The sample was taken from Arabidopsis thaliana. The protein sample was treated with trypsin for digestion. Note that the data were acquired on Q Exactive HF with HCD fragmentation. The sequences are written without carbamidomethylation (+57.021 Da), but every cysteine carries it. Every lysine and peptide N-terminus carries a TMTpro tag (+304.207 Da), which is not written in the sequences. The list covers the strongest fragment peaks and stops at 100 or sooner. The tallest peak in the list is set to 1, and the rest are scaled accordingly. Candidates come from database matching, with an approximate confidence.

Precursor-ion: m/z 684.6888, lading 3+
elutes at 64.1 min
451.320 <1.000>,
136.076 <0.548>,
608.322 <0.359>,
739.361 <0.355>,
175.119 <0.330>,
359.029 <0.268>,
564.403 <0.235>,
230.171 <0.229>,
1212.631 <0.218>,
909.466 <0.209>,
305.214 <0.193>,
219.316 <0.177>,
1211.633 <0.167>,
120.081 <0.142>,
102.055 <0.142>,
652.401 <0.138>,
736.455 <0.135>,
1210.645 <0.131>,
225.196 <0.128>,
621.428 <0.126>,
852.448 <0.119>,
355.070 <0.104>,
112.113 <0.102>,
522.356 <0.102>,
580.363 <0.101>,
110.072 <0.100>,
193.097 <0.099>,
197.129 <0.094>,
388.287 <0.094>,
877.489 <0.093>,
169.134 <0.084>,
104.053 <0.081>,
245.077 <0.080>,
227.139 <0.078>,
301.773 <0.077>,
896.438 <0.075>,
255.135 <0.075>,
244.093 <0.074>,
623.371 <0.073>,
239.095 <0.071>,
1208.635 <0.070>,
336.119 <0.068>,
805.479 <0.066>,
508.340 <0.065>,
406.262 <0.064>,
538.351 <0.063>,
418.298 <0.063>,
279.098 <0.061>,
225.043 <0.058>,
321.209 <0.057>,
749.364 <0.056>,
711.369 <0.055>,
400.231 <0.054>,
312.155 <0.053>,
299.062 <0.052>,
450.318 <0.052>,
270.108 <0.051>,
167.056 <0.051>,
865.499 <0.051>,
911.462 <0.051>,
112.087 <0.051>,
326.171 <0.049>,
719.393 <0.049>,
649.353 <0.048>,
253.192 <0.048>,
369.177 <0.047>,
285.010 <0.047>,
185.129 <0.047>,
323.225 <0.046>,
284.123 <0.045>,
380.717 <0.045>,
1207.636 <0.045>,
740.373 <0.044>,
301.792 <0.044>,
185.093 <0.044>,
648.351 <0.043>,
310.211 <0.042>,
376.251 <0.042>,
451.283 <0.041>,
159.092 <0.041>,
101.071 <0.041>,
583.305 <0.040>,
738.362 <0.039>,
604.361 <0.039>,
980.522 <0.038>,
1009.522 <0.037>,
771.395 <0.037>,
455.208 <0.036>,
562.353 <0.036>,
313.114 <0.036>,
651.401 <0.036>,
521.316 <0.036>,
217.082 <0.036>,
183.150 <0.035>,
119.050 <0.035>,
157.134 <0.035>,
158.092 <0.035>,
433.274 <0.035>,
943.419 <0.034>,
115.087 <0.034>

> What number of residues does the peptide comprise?
13 amino acid residues.

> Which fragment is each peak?
- 451.320: y1
- 136.076: imm(Y)
- 608.322: b3
- 739.361: b4
- 564.403: y2
- 909.466: b6
- 305.214: cleaved tag
- 102.055: imm(E)
- 736.455: y4
- 621.428: y3
- 852.448: b5
- 104.053: imm(M)
- 336.119: int. GYD
- 406.262: b1
- 711.369: a4
- 865.499: y5
- 980.522: y6

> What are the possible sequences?
TSDMIGYDEN(+0.98)GLK
Match confidence: almost certain

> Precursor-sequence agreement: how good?
Compared with the calculated m/z (684.6865), the error amounts to +3.3 ppm.

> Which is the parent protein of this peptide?
Jacalin-related lectin 4 (JAL4, Q9LQ31), residues 106 to 118 (not unique: other genes encoding it, 5).

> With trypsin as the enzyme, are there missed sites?
Zero missed sites.

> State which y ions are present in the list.
y1, y2, y3, y4, y5 and y6.